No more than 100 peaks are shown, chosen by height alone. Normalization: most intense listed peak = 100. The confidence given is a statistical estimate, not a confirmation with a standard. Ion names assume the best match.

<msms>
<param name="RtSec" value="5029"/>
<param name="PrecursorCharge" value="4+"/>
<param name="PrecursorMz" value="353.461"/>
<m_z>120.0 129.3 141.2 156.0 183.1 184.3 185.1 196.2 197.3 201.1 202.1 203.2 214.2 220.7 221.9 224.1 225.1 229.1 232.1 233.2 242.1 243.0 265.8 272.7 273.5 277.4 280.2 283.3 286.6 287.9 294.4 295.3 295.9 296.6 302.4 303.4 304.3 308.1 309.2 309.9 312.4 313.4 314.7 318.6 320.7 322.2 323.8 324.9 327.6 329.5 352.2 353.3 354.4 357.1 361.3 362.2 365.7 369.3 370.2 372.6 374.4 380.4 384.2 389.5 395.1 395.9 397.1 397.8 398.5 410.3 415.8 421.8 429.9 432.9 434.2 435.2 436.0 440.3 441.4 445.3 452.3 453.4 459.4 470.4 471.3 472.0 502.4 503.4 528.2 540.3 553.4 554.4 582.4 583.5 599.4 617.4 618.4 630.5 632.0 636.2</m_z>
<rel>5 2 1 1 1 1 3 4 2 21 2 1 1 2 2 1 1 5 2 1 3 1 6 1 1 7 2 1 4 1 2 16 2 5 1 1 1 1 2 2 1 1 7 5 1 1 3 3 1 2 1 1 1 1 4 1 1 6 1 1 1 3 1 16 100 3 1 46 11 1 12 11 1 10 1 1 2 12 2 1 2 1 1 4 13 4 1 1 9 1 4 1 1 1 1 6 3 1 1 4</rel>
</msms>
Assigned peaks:
y2: 232.1
y3: 369.3
y4: 440.3
y5: 553.4
y7^2: 397.8
y8^2: 471.3
y9^2: 528.2
y10^3: 395.1
y11^3: 432.9
b2: 229.1
b4: 470.4
b5: 617.4
a2: 201.1
y7-NH3^2 or y10-NH3^3: 389.5
imm F: 120.0
y3+i: 370.2
y4+i: 441.4
y5+i: 554.4
b5+i: 618.4
First choice: DIKLFLQLAHRG
Certainty: 0.99
Other possibilities: nothing close
Chemical formula: C65H107N19O16 | Theoretical neutral mass: 1409.8143 Da | Intensity explained: 59% | Source protein: Large ribosomal subunit protein eL38B (rpl3802, Q09900)

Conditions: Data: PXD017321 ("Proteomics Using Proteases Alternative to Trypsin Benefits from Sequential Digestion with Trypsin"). The biological source of the sample is Schizosaccharomyces pombe OY26. Conditions of this sample: strain: oy26; material: whole cell lysate; extract: in-gel digest with AspN. Digestion was done with Asp-N. Run on LTQ Orbitrap Elite, fragmented with CID. Fragment m/z values are accurate only to about 0.5.